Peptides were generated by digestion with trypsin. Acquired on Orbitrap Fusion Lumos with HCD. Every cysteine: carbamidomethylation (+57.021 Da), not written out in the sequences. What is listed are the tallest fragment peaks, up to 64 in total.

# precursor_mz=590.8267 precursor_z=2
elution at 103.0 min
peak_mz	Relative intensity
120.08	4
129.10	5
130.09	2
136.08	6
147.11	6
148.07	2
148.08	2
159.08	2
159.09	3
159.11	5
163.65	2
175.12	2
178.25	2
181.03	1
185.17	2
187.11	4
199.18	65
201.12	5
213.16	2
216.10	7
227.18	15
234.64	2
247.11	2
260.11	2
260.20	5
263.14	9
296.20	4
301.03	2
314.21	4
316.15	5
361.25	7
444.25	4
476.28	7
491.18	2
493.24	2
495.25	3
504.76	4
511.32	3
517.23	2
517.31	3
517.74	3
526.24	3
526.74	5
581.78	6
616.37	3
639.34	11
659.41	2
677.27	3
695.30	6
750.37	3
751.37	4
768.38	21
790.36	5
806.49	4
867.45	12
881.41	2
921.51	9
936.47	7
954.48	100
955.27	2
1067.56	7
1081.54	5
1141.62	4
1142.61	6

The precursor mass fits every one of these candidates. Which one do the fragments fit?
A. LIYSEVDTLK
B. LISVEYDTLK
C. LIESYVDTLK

Candidate B: LISVEYDTLK.

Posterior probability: 99%
Identified fragments: y(1)-18 (129.10) | y(1)-17 (130.09) | imm. Y (136.08) | y(1) (147.11) | internal SV-28 (159.11) | internal SV (187.11) | a(2) (199.18) | internal IS (201.12) | b(2) (227.18) | y(2) (260.20) | b(3)-18 (296.20) | b(3) (314.21) | internal SVE (316.15) | y(3) (361.25) | y(4) (476.28) | internal YDTL (493.24) | y(5) (639.34) | y(6)-18 (750.37) | y(6) (768.38) | y(7) (867.45) | y(8)-18 (936.47) | y(8) (954.48) | y(9) (1067.56)